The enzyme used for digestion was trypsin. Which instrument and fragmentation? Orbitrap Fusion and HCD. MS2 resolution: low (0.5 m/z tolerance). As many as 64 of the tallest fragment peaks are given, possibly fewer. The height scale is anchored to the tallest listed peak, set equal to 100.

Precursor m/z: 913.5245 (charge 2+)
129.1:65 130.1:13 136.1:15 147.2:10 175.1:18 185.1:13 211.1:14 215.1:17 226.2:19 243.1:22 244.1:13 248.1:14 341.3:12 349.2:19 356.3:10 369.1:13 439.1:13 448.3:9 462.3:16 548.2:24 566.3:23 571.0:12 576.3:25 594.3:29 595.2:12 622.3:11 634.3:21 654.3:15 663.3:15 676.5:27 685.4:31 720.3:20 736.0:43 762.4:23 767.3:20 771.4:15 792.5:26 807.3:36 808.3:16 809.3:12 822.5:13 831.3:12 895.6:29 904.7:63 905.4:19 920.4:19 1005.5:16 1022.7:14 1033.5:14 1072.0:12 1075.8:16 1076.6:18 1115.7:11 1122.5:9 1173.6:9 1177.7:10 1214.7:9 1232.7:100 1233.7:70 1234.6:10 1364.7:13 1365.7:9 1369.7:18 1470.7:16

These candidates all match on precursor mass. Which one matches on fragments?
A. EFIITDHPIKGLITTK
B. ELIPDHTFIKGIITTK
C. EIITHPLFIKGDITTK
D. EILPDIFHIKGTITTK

The answer is C, EIITHPLFIKGDITTK.

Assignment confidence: 99%
Annotation: y1 (147.2) | y2 (248.1) | y3 (349.2) | y4 (462.3) | y6 (634.3) | y7 (762.4) | y11 (1232.7) | y12 (1369.7) | y12²⁺ (685.4) | y13 (1470.7) | y13²⁺ (736.0) | y14²⁺ (792.5) | b2 (243.1) | b3 (356.3) | b5 (594.3) | b12 (1364.7) | y1-H2O (129.1) | y9-NH3 (1005.5) | y11-H2O (1214.7) | b4-H2O (439.1) | b5-H2O (576.3) | a2 (215.1) | a5 (566.3) | a6 (663.3) | prec-H2O²⁺ (904.7) | b5 M+1 (595.2) | y11 M+1 (1233.7) | b12 M+1 (1365.7)